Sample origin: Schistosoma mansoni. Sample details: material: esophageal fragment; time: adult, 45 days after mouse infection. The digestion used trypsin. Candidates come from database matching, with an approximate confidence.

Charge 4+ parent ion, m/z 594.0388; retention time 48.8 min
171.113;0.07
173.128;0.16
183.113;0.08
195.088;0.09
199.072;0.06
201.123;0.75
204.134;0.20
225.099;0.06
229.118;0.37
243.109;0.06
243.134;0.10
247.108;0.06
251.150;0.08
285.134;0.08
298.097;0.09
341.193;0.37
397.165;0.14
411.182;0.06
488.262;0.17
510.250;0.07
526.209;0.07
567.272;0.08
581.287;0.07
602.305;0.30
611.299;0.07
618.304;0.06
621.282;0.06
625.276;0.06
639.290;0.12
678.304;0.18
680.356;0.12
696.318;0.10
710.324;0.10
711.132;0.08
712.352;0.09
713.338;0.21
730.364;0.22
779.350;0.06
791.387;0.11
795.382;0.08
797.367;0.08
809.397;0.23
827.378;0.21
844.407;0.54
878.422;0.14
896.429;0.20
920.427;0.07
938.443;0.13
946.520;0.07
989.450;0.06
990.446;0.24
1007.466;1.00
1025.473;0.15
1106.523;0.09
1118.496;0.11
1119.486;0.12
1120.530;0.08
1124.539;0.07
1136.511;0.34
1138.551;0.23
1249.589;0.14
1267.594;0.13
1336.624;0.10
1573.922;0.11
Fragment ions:
* 1007.466 = y_8
* 201.123 = a_2
* 844.407 = y_7
* 341.193 = y_3
* 229.118 = b_2
* 1136.511 = y_9
* 602.305 = y_5
* 990.446 = y_8-NH3
* 730.364 = y_6
* 827.378 = y_7-NH3
* 713.338 = y_6-NH3
* 204.134 = y_2
* 488.262 = y_4
* 397.165 = int(VC[Carbamidomethyl]H)
* 1249.589 = y_10
* 1119.486 = y_9-NH3
* 1118.496 = y_9-H2O
* 243.134 = int(LE)
* 1336.624 = y_11
* 1106.523 = b_10-H2O
* 195.088 = int(HG)
* 298.097 = int(C[Carbamidomethyl]H)
* 285.134 = int(FH)
* 795.382 = b_7
* 251.150 = int(HL)
* 526.209 = int(EVC[Carbamidomethyl]H)
* 171.113 = int(LG)
* 510.250 = b_9-H2O++
* 1124.539 = b_10
* 625.276 = b_5
* 243.109 = int(NQ)
* 411.182 = int(C[Carbamidomethyl]HL)
Interpretation: VEVC[Carbamidomethyl]HLGLESLEYNQNFHGK - 0.99
Modifications: carbamidomethylation on C4
Elemental formula: C104H157N29O33S
Calculated monoisotopic mass: 2372.1219 Da
Explained intensity: 66%
Bond coverage: 13 of 19
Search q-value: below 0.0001
Observed mass: 2372.126 Da
Stretches of unproven order: V1-E2, V3-H5, L6-G7, L8-E9, G19-K20